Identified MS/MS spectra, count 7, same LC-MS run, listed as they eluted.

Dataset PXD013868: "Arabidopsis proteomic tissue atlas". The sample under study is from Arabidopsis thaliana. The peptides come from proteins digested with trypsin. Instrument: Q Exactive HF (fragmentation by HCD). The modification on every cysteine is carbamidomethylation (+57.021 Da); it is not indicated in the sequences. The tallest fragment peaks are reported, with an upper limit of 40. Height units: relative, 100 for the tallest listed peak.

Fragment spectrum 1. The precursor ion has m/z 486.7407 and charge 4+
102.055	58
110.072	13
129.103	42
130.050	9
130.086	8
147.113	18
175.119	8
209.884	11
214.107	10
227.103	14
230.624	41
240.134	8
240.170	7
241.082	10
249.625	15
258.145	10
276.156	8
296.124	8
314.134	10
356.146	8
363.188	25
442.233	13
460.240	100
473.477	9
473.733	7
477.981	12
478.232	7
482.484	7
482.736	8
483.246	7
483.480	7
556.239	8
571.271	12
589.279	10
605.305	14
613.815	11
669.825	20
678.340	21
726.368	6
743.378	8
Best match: KKVEEEKPEEEEPSEK (probable, 90%)
Molecular formula: C82H134N20O34
Theoretical neutral mass: 1942.9371 Da
Observed mass: 1942.934 Da
Identified fragments: 102.055 imm(E) | 129.103 b2++ | 130.086 y1-NH3 | 147.113 y1 | 227.103 internal PE | 230.624 y4++ | 240.170 b2-NH3 | 258.145 y2-H2O | 276.156 y2 | 296.124 internal EPS-H2O | 314.134 internal EPS | 356.146 internal PEE | 363.188 y3 | 442.233 y4-H2O | 460.240 y4 | 482.484 precursor-NH3++++ | 482.736 precursor-NH3++++ isotope | 571.271 y5-H2O | 589.279 y5 | 605.305 b10-NH3++ | 613.815 b10++ | 669.825 b11-NH3++ | 678.340 b11++ | 726.368 b6-NH3

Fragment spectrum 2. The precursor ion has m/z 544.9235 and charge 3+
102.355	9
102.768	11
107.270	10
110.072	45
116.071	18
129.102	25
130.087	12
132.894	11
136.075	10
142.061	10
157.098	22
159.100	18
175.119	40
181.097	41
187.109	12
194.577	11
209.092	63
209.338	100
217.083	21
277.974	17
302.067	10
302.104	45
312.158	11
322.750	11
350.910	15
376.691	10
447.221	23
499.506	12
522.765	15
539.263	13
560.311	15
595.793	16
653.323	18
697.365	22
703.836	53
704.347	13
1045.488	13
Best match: EPTDEQHVHIGNEK (probable, 90%)
Molecular formula: C68H105N21O26
Theoretical neutral mass: 1631.7540 Da
Observed mass: 1631.749 Da
Identified fragments: 110.072 imm(H) | 129.102 y1-H2O | 130.087 y1-NH3 | 209.092 b2-H2O | 447.221 y4 | 522.765 y9-NH3++ | 560.311 y5 | 595.793 y10++ | 653.323 y11++ | 697.365 y6 | 703.836 y12++

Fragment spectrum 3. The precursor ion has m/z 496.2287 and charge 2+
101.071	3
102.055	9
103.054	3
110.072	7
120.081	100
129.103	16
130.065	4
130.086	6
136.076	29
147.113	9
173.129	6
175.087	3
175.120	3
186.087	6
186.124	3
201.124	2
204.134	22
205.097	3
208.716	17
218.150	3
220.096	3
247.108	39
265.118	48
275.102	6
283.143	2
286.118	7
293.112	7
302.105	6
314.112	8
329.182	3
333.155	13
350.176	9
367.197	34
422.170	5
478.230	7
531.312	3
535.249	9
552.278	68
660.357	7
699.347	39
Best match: EYFGQYGK (secure, 99%)
Molecular formula: C47H62N10O14
Theoretical neutral mass: 990.4447 Da
Observed mass: 990.443 Da
Identified fragments: 101.071 imm(Q) | 102.055 a1 | 120.081 imm(F) | 129.103 y1-H2O | 130.086 y1-NH3 | 136.076 imm(Y) | 147.113 y1 | 186.087 internal GQ | 186.124 y2-H2O | 204.134 y2 | 205.097 internal FG | 265.118 a2 | 275.102 b2-H2O | 293.112 b2 | 333.155 internal FGQ | 350.176 y6++ | 367.197 y3 | 422.170 b3-H2O | 478.230 y4-NH3 | 535.249 y5-NH3 | 552.278 y5 | 699.347 y6

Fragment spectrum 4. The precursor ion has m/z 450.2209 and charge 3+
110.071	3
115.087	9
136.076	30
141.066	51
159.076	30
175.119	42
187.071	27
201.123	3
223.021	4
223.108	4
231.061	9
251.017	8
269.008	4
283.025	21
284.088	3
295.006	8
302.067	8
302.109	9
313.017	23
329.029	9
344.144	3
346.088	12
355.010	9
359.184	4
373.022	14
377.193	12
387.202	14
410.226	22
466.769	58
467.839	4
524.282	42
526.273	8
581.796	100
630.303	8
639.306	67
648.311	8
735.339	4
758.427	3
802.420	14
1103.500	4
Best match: ADDDIYLRPDR (secure, 99%)
Molecular formula: C57H89N17O21
Theoretical neutral mass: 1347.6419 Da
Observed mass: 1347.641 Da
Identified fragments: 136.076 imm(Y) | 159.076 a2 | 175.119 y1 | 187.071 b2 | 231.061 internal DD | 284.088 b3-H2O | 344.144 internal DDI | 346.088 internal DDD | 387.202 y3 | 410.226 y6++ | 466.769 y7++ | 524.282 y8++ | 526.273 y4-NH3 | 581.796 y9++ | 630.303 y10-H2O++ | 639.306 y10++ | 802.420 y6-NH3

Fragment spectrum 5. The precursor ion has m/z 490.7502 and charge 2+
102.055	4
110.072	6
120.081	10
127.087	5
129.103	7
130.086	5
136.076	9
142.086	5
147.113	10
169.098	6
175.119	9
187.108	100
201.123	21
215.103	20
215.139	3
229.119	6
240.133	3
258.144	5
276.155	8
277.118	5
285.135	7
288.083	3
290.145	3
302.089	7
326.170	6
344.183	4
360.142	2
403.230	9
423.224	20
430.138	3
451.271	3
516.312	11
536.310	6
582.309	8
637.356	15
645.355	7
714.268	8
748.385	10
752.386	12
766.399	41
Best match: DVETIFEK (secure, 99%)
Molecular formula: C44H69N9O16
Theoretical neutral mass: 979.4862 Da
Observed mass: 979.486 Da
Identified fragments: 102.055 imm(E) | 120.081 imm(F) | 129.103 y1-H2O | 130.086 y1-NH3 | 147.113 y1 | 187.108 a2 | 201.123 internal VE-CO | 215.103 b2 | 215.139 internal TI | 229.119 internal VE | 258.144 y2-H2O | 276.155 y2 | 277.118 internal FE | 326.170 internal ETI-H2O | 344.183 internal ETI | 423.224 y3 | 536.310 y4 | 637.356 y5 | 748.385 y6-H2O | 766.399 y6

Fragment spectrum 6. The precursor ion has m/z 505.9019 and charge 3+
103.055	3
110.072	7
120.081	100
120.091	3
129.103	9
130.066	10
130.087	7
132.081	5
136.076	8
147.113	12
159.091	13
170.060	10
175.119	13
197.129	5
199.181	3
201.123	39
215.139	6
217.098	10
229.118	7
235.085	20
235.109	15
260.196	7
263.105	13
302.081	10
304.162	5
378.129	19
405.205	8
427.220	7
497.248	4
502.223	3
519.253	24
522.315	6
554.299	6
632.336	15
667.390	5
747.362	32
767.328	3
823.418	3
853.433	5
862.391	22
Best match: DIDGFDPSM[Oxidation]PHIR (probable, 90%)
Molecular formula: C65H98N18O22S
Theoretical neutral mass: 1514.6824 Da
Observed mass: 1514.684 Da
Identified fragments: 110.072 imm(H) | 120.081 imm(F) | 175.119 y1 | 201.123 a2 | 229.118 b2 | 427.220 y7++ | 522.315 y4 | 853.433 y7

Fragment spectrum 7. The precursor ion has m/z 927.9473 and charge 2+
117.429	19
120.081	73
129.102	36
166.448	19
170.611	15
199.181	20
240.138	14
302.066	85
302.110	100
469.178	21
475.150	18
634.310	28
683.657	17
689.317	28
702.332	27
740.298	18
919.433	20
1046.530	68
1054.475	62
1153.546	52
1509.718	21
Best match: TPFQDLVQEYGSDISR (probable, 90%)
Molecular formula: C81H123N21O29
Theoretical neutral mass: 1853.8796 Da
Observed mass: 1853.880 Da
Identified fragments: 120.081 imm(F) | 634.310 y6 | 702.332 b6 | 919.433 precursor-NH3++ | 1054.475 y9 | 1153.546 y10 | 1509.718 y13